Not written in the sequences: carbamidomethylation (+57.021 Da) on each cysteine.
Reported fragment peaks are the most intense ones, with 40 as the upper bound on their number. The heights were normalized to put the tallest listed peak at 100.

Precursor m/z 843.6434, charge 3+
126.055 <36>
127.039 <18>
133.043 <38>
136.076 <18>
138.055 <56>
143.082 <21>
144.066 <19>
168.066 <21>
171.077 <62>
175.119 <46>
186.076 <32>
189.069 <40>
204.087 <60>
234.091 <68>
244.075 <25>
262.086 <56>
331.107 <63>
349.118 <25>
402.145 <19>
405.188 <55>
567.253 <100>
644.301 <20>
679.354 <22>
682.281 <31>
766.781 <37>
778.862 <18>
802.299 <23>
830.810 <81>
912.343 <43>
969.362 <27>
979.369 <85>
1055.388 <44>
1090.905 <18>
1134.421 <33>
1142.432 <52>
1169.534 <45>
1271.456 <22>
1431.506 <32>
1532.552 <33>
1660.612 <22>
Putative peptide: CTSAGDNYGATCEYHCDGGYDR 0.99
Formula: C100H141N31O41S3 | Calculated mass: 2527.9063 Da | Matched intensity: 65% | Bonds covered: 14 of 21 | Protein: Sushi repeat-containing protein SRPX2 (SRPX2, O60687) | Protein positions: 277-298 | Species: Homo sapiens | Measured neutral mass: 2527.908 Da | Order not fixed by the main ion series: C1-T2, G5-D6, C12-E13, H15-C16, G18-D21
Marked peaks:
126.055 <36> ?
127.039 <18> ?
133.043 <38> a1
136.076 <18> immonium Y
138.055 <56> ?
143.082 <21> ?
144.066 <19> ?
168.066 <21> ?
171.077 <62> ?
175.119 <46> y1
186.076 <32> ?
189.069 <40> ?
204.087 <60> ?
234.091 <68> a2
244.075 <25> b2-H2O
262.086 <56> b2
331.107 <63> b3-H2O
349.118 <25> b3
402.145 <19> b4-H2O
405.188 <55> ?
567.253 <100> y5
644.301 <20> ?
679.354 <22> ?
682.281 <31> y6
766.781 <37> y12 2+
778.862 <18> ?
802.299 <23> y13 2+
830.810 <81> y14 2+
912.343 <43> y15 2+
969.362 <27> y16 2+
979.369 <85> y8
1055.388 <44> y18 2+
1090.905 <18> y19 2+
1134.421 <33> y20 2+
1142.432 <52> y9
1169.534 <45> ?
1271.456 <22> ?
1431.506 <32> y11
1532.552 <33> y12
1660.612 <22> y14

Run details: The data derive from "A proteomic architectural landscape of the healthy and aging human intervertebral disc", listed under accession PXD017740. Sample source (organism): Homo sapiens. Sample conditions: material: intervertebral disc; extract: 4M guanidine hydrochloride extract, tryptic peptides; fraction: high pH reversed-phase fraction 2. Digestion: trypsin. Spectra from Orbitrap Fusion Lumos, fragmentation method HCD.